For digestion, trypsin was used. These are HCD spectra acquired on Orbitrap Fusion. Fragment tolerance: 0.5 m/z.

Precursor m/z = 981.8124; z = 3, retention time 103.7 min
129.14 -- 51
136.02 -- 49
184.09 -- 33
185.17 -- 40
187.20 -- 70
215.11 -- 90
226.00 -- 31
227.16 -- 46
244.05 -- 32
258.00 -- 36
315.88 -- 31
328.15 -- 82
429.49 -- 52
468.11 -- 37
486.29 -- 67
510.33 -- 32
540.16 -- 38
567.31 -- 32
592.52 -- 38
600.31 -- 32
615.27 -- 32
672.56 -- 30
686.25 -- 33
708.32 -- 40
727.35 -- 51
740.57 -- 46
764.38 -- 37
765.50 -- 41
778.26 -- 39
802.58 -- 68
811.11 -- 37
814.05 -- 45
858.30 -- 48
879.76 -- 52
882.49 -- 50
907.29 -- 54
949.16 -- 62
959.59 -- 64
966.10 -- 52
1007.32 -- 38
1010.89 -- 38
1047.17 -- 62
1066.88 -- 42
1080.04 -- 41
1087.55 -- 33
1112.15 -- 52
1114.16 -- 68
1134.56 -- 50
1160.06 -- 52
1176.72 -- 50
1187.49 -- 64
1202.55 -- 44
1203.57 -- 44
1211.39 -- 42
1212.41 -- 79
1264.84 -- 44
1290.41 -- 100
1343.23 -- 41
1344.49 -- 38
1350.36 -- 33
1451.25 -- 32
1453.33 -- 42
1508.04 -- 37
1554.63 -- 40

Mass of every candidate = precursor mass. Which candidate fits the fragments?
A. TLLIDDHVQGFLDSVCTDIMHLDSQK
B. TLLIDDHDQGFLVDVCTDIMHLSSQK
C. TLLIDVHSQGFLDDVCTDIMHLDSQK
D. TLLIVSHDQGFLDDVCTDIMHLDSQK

Answer: D, TLLIVSHDQGFLDDVCTDIMHLDSQK. The number of matched b and y ions is 11 for A, 4 for B, 13 for C and 16 for D.

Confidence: 99%
Peak annotations: 727.35 = y_6; 858.30 = y_7; 1187.49 = y_10; 1290.41 = y_11; 1202.55 = y_21 2+; 215.11 = b_2; 328.15 = b_3; 764.38 = b_7; 1554.63 = b_14; 778.26 = b_14 2+